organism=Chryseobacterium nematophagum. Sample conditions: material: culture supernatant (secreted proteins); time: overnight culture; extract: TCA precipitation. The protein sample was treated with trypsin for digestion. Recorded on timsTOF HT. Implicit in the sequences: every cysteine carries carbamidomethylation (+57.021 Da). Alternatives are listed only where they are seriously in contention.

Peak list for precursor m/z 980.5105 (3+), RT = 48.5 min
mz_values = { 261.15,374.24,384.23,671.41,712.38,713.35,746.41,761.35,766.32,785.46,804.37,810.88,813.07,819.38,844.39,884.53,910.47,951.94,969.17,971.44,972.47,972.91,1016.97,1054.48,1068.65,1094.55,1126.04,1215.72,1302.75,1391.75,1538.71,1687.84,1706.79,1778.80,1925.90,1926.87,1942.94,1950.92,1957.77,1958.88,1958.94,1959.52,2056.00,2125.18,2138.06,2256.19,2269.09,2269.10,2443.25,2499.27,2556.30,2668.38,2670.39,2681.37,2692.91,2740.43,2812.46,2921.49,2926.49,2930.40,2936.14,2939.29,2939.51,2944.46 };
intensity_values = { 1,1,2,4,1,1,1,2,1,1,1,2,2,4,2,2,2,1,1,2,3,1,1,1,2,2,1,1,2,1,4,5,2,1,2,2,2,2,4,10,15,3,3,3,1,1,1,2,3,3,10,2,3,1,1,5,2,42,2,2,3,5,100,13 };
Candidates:
1. QAALGGDAMSIRDHDVSFAIVNPSLLNK, probability 99%
Mods: none | Theoretical neutral mass: 2938.4971 Da | Bond coverage: 15 of 27 | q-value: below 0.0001 | Residues the ladder does not order: Q1-A2, A3-L4, G6-A8, S10-D15, P23-L25, N27-K28
Matched peaks: 261.15 [y2+] | 374.24 [y3+] | 384.23 [b4+] | 671.41 [y6+] | 761.35 [b15-NH3++] | 785.46 [y7+] | 810.88 [b16-NH3++] | 819.38 [b16++] | 884.53 [y8+] | 1068.65 [y10+] | 1126.04 [b22-H2O++] | 1215.72 [y11+] | 1302.75 [y12+] | 1538.71 [b15+] | 1706.79 [b17-H2O+] | 1925.90 [b19-NH3+] | 1942.94 [b19+] | 2056.00 [b20+] | 2125.18 [y19+] | 2138.06 [b21-NH3+] | 2256.19 [y20+] | 2269.10 [b22+] | 2499.27 [y23+] | 2556.30 [y24+] | 2740.43 [y26+] | 2939.51 [precursor+]